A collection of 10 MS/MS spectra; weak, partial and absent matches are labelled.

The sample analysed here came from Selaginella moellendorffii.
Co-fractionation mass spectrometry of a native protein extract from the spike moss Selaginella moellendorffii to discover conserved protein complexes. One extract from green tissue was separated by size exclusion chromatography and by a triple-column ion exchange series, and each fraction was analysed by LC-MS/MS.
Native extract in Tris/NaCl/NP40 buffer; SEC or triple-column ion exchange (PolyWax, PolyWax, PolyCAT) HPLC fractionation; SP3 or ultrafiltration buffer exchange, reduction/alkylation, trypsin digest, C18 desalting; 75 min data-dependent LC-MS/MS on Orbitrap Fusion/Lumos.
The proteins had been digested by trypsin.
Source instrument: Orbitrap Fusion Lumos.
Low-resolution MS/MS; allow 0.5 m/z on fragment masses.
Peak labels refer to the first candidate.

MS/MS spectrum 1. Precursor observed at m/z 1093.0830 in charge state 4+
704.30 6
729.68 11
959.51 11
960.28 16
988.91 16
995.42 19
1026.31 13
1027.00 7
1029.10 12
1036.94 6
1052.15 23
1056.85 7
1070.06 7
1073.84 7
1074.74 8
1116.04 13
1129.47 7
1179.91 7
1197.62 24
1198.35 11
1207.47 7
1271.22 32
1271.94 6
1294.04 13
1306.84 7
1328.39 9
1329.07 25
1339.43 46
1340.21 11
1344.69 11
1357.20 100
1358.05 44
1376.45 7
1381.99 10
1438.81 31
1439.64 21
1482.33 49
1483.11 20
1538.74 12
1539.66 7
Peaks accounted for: y20²⁺ 995.42, y22²⁺ 1116.04, y23²⁺ 1197.62, y24²⁺ 1271.22, y25²⁺ 1329.07, y26²⁺ 1357.20, y27²⁺ 1438.81, y28²⁺ 1482.33, y29²⁺ 1538.74, y29³⁺ 1026.31, y36³⁺ 1306.84, y37³⁺ 1339.43, y38³⁺ 1381.99, b18²⁺ 1070.06, y19²⁺ or y27³⁺ 959.51, b17²⁺ or y28³⁺ 988.91
Match: LLQPIKDQFPILSYGDFYQ(+0.98)LAGVVAVEVTGGPEIPFHPGR
Conf.: 25%
Close rivals: LLQPIKDQFPILSYGDFYQLAGVVAVEVTGGPEIPFHPGR with an M+1 precursor (confidence 15%)
The 1 Da shift has two readings: isotope or deamidation.
Measured neutral mass: 4368.303 Da

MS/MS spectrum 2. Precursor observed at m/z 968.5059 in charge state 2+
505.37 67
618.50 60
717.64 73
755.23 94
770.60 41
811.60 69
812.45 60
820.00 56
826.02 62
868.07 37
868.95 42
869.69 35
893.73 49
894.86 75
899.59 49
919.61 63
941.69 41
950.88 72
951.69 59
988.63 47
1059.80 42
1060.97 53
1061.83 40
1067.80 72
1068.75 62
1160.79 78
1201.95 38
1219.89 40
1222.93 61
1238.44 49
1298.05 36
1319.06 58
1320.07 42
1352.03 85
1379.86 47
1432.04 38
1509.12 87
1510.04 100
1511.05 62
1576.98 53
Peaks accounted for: y5 505.37, y6 618.50, y7 717.64, y10 988.63, y11 1059.80, y12 1222.93, y13 1352.03, b12 1219.89, b13 1319.06, b14 1432.04, b13 M+1 1320.07
Match: TTIIGVEYADGVVLGADSR
Conf.: 90%
Close rivals: none found
Calculated monoisotopic mass: 1934.9949 Da
Mass error: +1.2 ppm
Measured neutral mass: 1934.997 Da

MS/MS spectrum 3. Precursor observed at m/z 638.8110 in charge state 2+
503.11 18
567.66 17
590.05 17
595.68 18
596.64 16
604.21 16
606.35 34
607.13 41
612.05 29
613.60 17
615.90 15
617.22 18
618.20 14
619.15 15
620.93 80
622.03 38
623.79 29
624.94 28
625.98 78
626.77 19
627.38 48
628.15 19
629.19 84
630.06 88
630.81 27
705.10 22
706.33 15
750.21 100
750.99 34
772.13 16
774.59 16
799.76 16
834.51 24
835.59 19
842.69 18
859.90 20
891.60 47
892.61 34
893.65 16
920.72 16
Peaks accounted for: y9 834.51, y10 891.60, prec-H2O²⁺ 629.19, y10 M+1 892.61
Match: AAELGGGGQGGVM(+15.99)R with an M+1 precursor
Conf.: 50%
Close rivals: none found
Measured neutral mass: 1275.607 Da (M+1 peak)

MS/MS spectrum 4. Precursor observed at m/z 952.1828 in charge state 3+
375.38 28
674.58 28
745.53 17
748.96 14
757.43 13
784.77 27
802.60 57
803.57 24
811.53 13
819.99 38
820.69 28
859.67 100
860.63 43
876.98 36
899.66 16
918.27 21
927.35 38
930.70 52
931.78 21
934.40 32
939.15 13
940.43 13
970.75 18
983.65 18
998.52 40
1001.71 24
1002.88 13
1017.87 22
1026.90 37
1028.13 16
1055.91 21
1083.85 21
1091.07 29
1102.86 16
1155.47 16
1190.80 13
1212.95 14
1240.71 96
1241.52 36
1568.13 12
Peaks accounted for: y3 375.38, y6 674.58, y7 745.53, y8 802.60, y9 859.67, y10 930.70, y11 1001.71, y12 1102.86, b7 757.43, b9 899.66, b10 970.75, b11 1083.85, b17²⁺ 820.69, b18²⁺ 876.98, b21²⁺ 998.52, b23²⁺ 1055.91, b24²⁺ 1091.07, b27²⁺ 1240.71, y11-H2O 983.65, y20-H2O²⁺ 934.40, b8-NH3 or b17-H2O²⁺ 811.53, y8 M+1 803.57, y9 M+1 860.63, y10 M+1 931.78, y11 M+1 1002.88
Match: ILESQGEAAAIQ(+0.98)TLAAAITAAGGAEAVSLR
Conf.: 65%
Close rivals: ILESQGEAAAIQTLAAAITAAGGAEAVSLR with an M+1 precursor (confidence 15%)
The 1 Da shift has two readings: isotope or deamidation.
Measured neutral mass: 2853.527 Da

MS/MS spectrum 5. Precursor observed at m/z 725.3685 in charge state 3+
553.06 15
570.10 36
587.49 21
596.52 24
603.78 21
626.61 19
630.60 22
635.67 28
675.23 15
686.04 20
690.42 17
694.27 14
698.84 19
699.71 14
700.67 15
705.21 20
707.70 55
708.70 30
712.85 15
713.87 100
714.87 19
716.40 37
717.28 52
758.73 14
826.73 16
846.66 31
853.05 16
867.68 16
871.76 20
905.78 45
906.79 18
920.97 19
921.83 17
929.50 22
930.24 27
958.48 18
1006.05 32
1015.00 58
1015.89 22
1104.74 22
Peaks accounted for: no ion series assigned
Match: not identified
Measured neutral mass: 2173.084 Da

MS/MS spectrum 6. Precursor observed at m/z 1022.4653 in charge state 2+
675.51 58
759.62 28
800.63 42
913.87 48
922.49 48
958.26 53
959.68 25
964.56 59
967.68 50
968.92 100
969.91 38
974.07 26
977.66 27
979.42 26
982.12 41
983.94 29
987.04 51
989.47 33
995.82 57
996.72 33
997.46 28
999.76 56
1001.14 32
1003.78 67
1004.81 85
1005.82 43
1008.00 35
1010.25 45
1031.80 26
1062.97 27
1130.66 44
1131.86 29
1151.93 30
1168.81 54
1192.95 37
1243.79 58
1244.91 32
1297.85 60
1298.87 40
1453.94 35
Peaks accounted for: no ion series assigned
Match: unknown
Measured neutral mass: 2042.916 Da

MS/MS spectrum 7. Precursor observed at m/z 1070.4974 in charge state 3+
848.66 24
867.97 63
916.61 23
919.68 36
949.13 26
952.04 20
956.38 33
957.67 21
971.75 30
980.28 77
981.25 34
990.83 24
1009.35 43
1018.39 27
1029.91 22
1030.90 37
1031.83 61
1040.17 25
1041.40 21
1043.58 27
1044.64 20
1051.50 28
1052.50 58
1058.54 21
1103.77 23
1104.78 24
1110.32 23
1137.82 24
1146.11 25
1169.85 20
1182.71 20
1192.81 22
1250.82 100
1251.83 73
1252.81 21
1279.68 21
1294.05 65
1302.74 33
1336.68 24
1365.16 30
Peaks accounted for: y7 848.66, y8 919.68, y9 990.83, y11 1250.82, y16²⁺ 916.61, y22²⁺ 1279.68, b11 1192.81, b20²⁺ 1146.11, y11 M+1 1251.83
Match: FADFGNEQALVWHETN(+0.98)VPYAAWTPDSSR
Conf.: 40%
Close rivals: FADFGNEQ(+0.98)ALVWHETNVPYAAWTPDSSR (confidence 20%); FADFGN(+0.98)EQALVWHETNVPYAAWTPDSSR (confidence 15%)
The fragments leave the site open.
Measured neutral mass: 3208.470 Da

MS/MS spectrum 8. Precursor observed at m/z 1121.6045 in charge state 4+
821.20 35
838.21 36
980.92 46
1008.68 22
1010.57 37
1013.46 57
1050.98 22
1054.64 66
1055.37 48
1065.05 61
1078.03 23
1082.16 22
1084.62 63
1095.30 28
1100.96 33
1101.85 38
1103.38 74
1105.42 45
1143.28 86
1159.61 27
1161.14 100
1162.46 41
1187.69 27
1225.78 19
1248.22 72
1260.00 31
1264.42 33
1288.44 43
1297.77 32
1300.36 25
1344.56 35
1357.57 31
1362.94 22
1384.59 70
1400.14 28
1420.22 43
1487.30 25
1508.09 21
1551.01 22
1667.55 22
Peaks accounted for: no ion series assigned
Match: none found
Measured neutral mass: 4482.389 Da

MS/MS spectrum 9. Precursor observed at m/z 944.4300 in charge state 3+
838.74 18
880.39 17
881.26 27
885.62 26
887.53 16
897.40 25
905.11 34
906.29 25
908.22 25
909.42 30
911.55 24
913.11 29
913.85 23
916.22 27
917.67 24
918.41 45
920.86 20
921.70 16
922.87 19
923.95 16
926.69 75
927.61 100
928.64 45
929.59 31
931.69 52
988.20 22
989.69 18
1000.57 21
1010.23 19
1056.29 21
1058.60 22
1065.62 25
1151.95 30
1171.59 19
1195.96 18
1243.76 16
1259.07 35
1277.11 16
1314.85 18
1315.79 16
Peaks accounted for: no ion series assigned
Match: none found
Measured neutral mass: 2830.268 Da

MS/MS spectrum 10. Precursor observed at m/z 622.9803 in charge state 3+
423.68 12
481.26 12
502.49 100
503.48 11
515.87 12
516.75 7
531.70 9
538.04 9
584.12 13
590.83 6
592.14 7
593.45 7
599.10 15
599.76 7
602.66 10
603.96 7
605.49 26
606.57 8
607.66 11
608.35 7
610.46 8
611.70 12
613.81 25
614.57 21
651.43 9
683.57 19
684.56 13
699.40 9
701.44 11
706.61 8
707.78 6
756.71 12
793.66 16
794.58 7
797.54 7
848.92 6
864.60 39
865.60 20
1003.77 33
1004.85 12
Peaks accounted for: y4 607.66, y5 706.61, y6 793.66, y8 1003.77, y8²⁺ 502.49, y9²⁺ 584.12, b6 701.44, b7 864.60, b9²⁺ 538.04, b6-H2O 683.57, y6 M+1 794.58, y8 M+1 1004.85
Match: HSEFISYPISVW(+31.99)IEK
Conf.: 85%
Close rivals: none found
Calculated monoisotopic mass: 1865.9200 Da
Mass error: -0.5 ppm
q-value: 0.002
Measured neutral mass: 1865.919 Da